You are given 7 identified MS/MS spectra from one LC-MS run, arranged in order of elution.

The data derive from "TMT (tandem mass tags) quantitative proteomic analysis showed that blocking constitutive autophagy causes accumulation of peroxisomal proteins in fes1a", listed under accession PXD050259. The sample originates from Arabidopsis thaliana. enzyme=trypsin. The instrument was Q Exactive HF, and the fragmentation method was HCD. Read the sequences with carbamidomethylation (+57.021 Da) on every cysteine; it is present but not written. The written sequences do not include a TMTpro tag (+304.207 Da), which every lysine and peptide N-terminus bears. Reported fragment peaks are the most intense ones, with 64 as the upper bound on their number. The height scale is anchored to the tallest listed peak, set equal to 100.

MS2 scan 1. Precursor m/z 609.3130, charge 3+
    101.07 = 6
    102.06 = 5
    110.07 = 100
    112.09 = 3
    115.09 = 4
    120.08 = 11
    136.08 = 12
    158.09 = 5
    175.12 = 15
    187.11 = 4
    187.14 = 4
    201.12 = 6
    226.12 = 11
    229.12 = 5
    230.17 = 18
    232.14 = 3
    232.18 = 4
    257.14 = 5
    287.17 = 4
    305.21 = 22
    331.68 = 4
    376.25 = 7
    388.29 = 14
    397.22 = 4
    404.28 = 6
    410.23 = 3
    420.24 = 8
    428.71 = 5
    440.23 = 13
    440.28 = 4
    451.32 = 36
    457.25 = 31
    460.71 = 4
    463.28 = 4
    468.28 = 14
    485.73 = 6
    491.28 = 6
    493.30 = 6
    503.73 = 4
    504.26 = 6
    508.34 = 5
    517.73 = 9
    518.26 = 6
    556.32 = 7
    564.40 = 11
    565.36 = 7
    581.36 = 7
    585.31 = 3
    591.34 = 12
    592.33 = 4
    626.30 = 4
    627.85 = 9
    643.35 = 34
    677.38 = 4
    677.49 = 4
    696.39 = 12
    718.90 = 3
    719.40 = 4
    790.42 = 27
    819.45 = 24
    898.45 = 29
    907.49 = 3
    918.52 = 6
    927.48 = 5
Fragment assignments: 175.12 y1, 232.14 y2, 457.25 y4, 556.32 y5, 643.35 y6, 790.42 y7, 927.48 y8, 468.28 b1, 581.36 b2, 696.39 b3, 898.45 b5, 518.26 b6^2+, 158.09 y1-NH3, 440.23 y4-NH3, 626.30 b8-H2O^2+, 440.28 a1, 187.11 internal SV, 201.12 internal ID-CO, 226.12 internal PQ, 229.12 internal ID, 101.07 immonium Q, 110.07 immonium H, 112.09 immonium R-NH3, 120.08 immonium F, 136.08 immonium Y, 305.21 whole tag
Sequences that fit:
1. YIDSDHFSVPQGR selected as M+1 - confident
Matched intensity: 59%
Bonds covered: 10 of 12
Residues the ladder does not order: S4-D5, P10-Q11

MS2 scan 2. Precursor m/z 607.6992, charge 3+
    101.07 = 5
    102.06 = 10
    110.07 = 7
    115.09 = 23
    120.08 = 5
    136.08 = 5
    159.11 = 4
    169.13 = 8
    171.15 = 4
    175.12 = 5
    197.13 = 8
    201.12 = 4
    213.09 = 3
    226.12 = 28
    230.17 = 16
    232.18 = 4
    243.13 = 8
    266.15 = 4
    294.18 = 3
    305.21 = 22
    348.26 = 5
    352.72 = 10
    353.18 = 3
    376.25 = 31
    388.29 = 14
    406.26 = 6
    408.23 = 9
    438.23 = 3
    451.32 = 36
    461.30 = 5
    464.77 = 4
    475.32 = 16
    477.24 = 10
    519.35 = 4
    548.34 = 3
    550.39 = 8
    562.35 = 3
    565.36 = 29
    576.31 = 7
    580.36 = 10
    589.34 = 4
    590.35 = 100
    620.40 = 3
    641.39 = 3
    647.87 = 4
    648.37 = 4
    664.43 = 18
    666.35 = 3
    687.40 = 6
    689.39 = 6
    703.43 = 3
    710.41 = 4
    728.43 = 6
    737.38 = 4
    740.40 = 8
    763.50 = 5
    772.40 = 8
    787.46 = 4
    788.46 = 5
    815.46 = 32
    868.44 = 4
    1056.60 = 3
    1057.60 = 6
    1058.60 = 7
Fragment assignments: 451.32 y1, 565.36 y2, 664.43 y3, 763.50 y4, 376.25 b1, 475.32 b2, 590.35 b3, 687.40 b4, 815.46 b5, 548.34 y2-NH3, 348.26 a1, 562.35 a3, 787.46 a5, 213.09 internal DP, 226.12 internal PQ, 243.13 internal LE, 101.07 immonium Q, 102.06 immonium E, 305.21 whole tag, 788.46 a5 M+1
Sequences that fit:
1. AVDPQLEVVNK selected as M+1 - confident
Matched intensity: 57%
Bonds covered: 9 of 10
Residues the ladder does not order: L6-E7

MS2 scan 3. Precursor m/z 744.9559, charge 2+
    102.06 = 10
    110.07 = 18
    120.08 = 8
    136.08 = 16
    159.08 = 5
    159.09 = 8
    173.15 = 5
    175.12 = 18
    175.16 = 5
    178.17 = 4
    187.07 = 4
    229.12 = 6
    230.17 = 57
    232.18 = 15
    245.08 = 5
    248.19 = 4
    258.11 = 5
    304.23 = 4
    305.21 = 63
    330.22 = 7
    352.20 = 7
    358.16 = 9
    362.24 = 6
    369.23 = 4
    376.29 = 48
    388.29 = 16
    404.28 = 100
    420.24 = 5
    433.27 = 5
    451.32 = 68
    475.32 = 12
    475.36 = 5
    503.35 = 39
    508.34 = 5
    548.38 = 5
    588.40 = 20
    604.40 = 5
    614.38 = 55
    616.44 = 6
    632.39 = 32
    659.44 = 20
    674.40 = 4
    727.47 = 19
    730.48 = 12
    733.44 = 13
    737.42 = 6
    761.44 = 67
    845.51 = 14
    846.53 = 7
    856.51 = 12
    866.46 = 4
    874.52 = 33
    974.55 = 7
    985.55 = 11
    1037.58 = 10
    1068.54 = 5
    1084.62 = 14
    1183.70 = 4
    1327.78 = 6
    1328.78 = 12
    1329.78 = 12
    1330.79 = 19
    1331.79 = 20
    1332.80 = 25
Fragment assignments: 451.32 y1, 614.38 y2, 727.47 y3, 856.51 y4, 985.55 y5, 1084.62 y6, 404.28 b1, 503.35 b2, 632.39 b3, 761.44 b4, 874.52 b5, 1037.58 b6, 420.24 y4-NH3^2+, 376.29 a1, 475.36 a2, 604.40 a3, 733.44 a4, 846.53 a5, 229.12 internal VE, 358.16 internal VEE, 102.06 immonium E, 136.08 immonium Y, 305.21 whole tag
Sequences that fit:
1. VVEEIYK selected as M+1 - confident
Matched intensity: 60%
Bonds covered: 6 of 6
Residues the ladder does not order: none

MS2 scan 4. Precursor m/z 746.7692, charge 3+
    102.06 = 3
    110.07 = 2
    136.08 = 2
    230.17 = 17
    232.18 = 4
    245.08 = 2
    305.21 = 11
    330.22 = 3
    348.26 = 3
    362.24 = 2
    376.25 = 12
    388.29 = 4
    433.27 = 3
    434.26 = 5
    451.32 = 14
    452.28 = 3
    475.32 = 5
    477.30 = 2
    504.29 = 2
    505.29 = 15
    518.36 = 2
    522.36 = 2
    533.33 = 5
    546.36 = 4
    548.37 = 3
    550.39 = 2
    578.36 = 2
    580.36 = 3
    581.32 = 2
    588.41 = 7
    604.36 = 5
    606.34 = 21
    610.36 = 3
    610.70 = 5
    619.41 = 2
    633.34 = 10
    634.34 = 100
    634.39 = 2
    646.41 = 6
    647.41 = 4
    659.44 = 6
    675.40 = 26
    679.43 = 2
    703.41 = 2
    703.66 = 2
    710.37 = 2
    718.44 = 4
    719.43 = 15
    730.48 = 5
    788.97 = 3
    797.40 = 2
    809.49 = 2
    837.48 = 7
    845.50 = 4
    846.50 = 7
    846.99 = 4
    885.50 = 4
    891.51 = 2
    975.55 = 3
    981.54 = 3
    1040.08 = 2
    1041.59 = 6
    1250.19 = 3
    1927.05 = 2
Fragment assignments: 451.32 y1, 580.36 y2, 679.43 y3, 452.28 b1, 581.32 b2, 710.37 b3, 797.40 b4, 102.06 immonium E, 305.21 whole tag
Sequences that fit:
1. FEESVTEKVEK selected as M+1 - fairly confident
Matched intensity: 10%
Bonds covered: 7 of 10
Residues the ladder does not order: V5-K8

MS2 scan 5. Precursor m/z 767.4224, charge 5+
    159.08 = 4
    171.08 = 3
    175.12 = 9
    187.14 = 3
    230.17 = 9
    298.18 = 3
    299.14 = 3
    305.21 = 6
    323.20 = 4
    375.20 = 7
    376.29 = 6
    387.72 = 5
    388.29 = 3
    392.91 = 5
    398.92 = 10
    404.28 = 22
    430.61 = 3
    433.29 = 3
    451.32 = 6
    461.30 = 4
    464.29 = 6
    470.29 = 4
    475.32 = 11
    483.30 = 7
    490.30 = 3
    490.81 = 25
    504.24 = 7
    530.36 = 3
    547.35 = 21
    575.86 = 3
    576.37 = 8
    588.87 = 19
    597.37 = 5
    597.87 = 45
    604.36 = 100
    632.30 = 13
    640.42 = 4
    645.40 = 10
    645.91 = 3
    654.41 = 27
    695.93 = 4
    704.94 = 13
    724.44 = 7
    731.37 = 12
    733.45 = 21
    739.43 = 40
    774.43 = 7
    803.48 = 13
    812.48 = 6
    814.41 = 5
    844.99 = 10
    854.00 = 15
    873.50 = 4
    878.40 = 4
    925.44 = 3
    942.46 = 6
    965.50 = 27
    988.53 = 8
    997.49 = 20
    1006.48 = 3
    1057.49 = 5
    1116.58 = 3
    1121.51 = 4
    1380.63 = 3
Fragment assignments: 175.12 y1, 375.20 y3, 504.24 y4, 632.30 y5, 731.37 y6, 878.40 y7, 997.49 y14^2+, 433.29 b2^2+, 490.81 b3^2+, 547.35 b4^2+, 597.87 b5^2+, 654.41 b6^2+, 704.94 b7^2+, 733.45 b8^2+, 812.48 b10^2+, 814.41 y7-CH4SO, 942.46 y8-CH4SO, 1057.49 y9-CH4SO, 965.50 y14-CH4SO^2+, 588.87 b5-H2O^2+, 695.93 b7-H2O^2+, 724.44 b8-H2O^2+, 803.48 b10-H2O^2+, 854.00 b11-H2O^2+, 159.08 internal TG, 530.36 internal PK, 774.43 internal PKDE, 873.50 internal PKDEV, 988.53 internal PKDEVD, 305.21 whole tag
Sequences that fit:
1. KQDITITGASTLPKDEVDQM(ox)VQEAER selected as M+2 - confident
Matched intensity: 53%
Bonds covered: 15 of 25
Residues the ladder does not order: K1-Q2, A9-S10, T11-L12, P13-Q19, A24-E25

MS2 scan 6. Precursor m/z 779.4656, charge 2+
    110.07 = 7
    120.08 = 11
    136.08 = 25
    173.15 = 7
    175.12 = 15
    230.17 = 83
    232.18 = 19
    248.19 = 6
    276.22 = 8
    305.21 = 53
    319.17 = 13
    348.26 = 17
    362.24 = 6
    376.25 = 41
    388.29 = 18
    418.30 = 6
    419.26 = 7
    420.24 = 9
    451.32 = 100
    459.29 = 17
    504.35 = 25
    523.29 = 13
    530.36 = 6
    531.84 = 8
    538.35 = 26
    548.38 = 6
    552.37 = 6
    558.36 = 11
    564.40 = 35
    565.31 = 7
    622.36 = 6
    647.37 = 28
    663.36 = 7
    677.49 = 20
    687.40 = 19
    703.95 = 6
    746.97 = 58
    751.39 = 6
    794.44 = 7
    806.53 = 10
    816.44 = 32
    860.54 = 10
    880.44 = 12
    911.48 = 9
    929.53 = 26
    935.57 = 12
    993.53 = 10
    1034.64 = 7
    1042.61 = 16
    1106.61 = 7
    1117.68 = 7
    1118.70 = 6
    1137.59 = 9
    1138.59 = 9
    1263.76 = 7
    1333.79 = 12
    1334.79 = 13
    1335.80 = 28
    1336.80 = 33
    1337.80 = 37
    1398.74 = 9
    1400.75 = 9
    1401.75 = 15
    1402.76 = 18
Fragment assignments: 451.32 y1, 564.40 y2, 677.49 y3, 806.53 y4, 935.57 y5, 1034.64 y6, 376.25 b1, 523.29 b2, 622.36 b3, 751.39 b4, 880.44 b5, 993.53 b6, 1106.61 b7, 459.29 y5-H2O^2+, 1117.68 y7-CH4SO, 558.36 b3-CH4SO, 687.40 b4-CH4SO, 816.44 b5-CH4SO, 929.53 b6-CH4SO, 1042.61 b7-CH4SO, 348.26 a1, 746.97 prec-CH4SO^2+, 305.21 whole tag
Sequences that fit:
1. AM(ox)VEELLK selected as M+1 - confident
Matched intensity: 47%
Bonds covered: 7 of 7
Residues the ladder does not order: none

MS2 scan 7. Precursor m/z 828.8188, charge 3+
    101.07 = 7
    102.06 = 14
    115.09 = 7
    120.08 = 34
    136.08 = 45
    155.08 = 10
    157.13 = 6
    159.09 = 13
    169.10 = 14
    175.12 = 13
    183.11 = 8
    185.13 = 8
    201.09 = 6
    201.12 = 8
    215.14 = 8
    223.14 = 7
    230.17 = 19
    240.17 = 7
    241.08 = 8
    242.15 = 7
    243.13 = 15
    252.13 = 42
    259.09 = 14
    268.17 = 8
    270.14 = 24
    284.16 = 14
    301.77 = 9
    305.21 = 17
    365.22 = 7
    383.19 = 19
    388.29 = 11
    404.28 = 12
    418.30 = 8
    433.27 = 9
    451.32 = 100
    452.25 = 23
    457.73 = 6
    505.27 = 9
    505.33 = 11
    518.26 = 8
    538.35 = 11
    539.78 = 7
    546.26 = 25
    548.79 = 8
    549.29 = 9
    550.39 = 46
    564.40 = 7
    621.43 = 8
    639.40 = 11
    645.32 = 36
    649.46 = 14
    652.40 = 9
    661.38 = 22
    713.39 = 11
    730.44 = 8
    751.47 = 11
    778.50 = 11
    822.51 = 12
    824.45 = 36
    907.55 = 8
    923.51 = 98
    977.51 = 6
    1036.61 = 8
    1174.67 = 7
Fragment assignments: 451.32 y1, 550.39 y2, 649.46 y3, 778.50 y4, 433.27 b1, 661.38 b3, 824.45 b4, 923.51 b5, 252.13 internal PAT-H2O, 268.17 internal VPA, 270.14 internal PAT, 101.07 immonium Q, 102.06 immonium E, 136.08 immonium Y, 305.21 whole tag
Sequences that fit:
1. QLDYVPATISALEEVVK selected as M+1 - confident
Matched intensity: 47%
Bonds covered: 8 of 16
Residues the ladder does not order: L2-D3, P6-E13